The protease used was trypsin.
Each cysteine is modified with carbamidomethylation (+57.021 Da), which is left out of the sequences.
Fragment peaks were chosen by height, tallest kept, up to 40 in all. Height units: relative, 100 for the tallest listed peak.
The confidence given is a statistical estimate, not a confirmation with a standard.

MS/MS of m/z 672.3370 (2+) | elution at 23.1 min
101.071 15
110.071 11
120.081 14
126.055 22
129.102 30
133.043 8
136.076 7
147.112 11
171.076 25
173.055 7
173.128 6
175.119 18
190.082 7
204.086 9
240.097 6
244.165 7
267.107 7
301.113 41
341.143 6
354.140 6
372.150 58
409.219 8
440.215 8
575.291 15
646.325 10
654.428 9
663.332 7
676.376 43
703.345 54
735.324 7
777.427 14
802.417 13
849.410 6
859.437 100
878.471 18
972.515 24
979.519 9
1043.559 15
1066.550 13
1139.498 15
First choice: DGQAIGVGAGQQSR (prob. 99%)
PTMs: none
Elemental formula: C53H90N20O21
Calculated mass: 1342.6589 Da
Intensity explained: 54%
Bonds covered: 9 of 13
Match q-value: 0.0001
Observed mass: 1342.659 Da
Order not fixed by the main ion series: D1-G2, G10-S13
Peak annotations: 101.07 is imm(Q) | 173.06 is b2 | 175.12 is y1 | 301.11 is b3 | 354.14 is b4-H2O | 372.15 is b4 | 575.29 is y5 | 646.33 is y6 | 663.33 is precursor-H2O++ | 703.35 is y7 | 802.42 is y8 | 859.44 is y9 | 972.52 is y10 | 1043.56 is y11